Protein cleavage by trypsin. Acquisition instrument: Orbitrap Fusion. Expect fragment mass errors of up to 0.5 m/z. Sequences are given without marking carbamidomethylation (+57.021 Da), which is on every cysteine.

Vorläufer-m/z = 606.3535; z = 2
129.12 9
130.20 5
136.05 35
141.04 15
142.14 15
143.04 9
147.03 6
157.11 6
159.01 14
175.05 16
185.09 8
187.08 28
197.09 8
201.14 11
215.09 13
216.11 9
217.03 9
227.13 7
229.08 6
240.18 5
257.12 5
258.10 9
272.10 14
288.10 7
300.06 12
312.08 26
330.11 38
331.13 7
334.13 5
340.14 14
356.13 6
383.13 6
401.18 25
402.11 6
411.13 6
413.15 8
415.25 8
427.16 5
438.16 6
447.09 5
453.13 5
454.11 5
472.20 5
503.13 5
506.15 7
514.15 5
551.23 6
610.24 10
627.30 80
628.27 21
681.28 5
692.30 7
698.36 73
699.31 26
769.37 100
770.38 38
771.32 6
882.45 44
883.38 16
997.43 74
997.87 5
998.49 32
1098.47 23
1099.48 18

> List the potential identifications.
ITDLAAPELIR, 99%

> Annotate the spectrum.
175.05: y(1), 288.10: y(2), 401.18: y(3), 627.30: y(5), 698.36: y(6), 769.37: y(7), 882.45: y(8), 997.43: y(9), 1098.47: y(10), 215.09: b(2), 330.11: b(3), 514.15: b(5), 157.11: y(1)-H2O, 383.13: y(3)-H2O, 610.24: y(5)-NH3, 681.28: y(6)-NH3, 197.09: b(2)-H2O, 312.08: b(3)-H2O, 187.08: a(2), 415.25: a(4), 402.11: y(3) M+1, 628.27: y(5) M+1, 699.31: y(6) M+1, 770.38: y(7) M+1, 883.38: y(8) M+1, 1099.48: y(10) M+1

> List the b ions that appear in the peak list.
b2, b3 and b5.

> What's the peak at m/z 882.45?
The peak at m/z 882.45 is the ion y(8), which here means the last 8 residues (LAAPELIR), charge 1+.

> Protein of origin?
Orc1-like AAA ATPase domain-containing protein (Tery_0152, Q11A27), residues 408 to 418.